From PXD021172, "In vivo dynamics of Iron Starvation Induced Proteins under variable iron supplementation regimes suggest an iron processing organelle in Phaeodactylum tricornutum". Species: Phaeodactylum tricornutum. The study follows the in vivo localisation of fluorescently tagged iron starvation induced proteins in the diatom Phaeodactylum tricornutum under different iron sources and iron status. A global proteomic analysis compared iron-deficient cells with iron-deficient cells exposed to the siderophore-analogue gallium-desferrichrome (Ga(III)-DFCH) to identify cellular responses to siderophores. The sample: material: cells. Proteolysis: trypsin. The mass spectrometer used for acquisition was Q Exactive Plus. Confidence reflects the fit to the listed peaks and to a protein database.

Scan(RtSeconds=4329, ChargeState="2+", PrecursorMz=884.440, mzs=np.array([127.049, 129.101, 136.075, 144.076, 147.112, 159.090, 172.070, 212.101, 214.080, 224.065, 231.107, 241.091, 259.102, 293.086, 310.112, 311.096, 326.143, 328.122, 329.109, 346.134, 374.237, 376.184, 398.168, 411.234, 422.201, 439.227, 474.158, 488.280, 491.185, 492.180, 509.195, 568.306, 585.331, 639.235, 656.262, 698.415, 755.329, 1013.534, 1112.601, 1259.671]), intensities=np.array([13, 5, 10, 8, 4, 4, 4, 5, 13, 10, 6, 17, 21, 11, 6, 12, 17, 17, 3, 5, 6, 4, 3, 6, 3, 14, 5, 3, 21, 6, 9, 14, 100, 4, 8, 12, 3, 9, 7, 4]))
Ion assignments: 147.112 y1 | 374.237 y3 | 488.280 y4 | 585.331 y5 | 698.415 y6 | 1013.534 y8 | 1112.601 y9 | 1259.671 y10 | 172.070 b1 | 259.102 b2 | 346.134 b3 | 509.195 b4 | 656.262 b5 | 755.329 b6 | 129.101 y1-H2O | 568.306 y5-NH3 | 241.091 b2-H2O | 328.122 b3-H2O | 329.109 b3-NH3 | 491.185 b4-H2O | 639.235 b5-NH3 | 144.076 a1 | 231.107 a2 | 212.101 int PN | 326.143 int PNN | 376.184 int FVE | 398.168 int SYF | 439.227 int IPNN | 136.075 Y immonium | 159.090 W immonium
Call: [+57.0215]-NSSYFVEWIPNNLK (probable)
PTMs: carbamidomethylation on the N-terminus
Calculated mass: 1766.8628 Da
Measured neutral mass: 1766.865 Da